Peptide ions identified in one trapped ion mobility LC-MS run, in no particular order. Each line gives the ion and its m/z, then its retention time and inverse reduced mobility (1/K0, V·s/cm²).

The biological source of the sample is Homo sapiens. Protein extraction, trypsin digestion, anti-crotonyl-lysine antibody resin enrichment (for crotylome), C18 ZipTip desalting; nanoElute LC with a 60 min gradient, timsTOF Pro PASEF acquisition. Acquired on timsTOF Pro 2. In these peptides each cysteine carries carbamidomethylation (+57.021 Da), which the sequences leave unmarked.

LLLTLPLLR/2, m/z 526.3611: 77.9 min, 1/K0 0.896
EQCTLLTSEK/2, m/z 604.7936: 12.7 min, 1/K0 0.946
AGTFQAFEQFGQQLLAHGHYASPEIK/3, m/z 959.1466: 73.6 min, 1/K0 1.106
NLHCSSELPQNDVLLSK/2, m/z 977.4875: 28.9 min, 1/K0 1.176
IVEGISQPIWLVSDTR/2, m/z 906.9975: 65.0 min, 1/K0 1.151
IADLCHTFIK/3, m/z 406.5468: 28.6 min, 1/K0 0.782
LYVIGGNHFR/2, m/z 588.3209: 22.0 min, 1/K0 0.941
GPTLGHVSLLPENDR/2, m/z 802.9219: 33.9 min, 1/K0 1.079
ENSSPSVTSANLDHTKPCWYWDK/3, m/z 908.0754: 36.7 min, 1/K0 1.013
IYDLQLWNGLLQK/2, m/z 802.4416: 75.9 min, 1/K0 1.079
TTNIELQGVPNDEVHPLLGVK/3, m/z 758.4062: 50.7 min, 1/K0 0.966
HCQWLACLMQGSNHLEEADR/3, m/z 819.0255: 47.2 min, 1/K0 1.045
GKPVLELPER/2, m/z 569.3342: 19.3 min, 1/K0 0.905
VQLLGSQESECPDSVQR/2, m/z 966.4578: 26.3 min, 1/K0 1.128
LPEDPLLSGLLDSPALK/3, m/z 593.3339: 81.8 min, 1/K0 0.894
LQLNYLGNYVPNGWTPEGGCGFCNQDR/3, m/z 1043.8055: 72.7 min, 1/K0 1.038
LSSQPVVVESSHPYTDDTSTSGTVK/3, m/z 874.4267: 24.0 min, 1/K0 0.987
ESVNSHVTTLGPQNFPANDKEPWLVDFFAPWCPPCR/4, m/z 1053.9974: 81.1 min, 1/K0 0.963
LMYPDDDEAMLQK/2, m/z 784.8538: 37.7 min, 1/K0 1.052
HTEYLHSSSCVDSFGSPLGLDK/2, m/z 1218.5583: 37.5 min, 1/K0 1.276
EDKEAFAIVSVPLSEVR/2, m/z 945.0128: 56.8 min, 1/K0 1.173
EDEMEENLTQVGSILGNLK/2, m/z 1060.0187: 78.7 min, 1/K0 1.233
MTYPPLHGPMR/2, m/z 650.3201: 22.9 min, 1/K0 0.974
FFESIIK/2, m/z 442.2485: 41.1 min, 1/K0 0.811
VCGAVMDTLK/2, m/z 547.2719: 21.2 min, 1/K0 0.886
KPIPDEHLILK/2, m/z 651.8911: 19.6 min, 1/K0 1.000
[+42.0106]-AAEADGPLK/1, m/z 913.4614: 18.4 min, 1/K0 1.210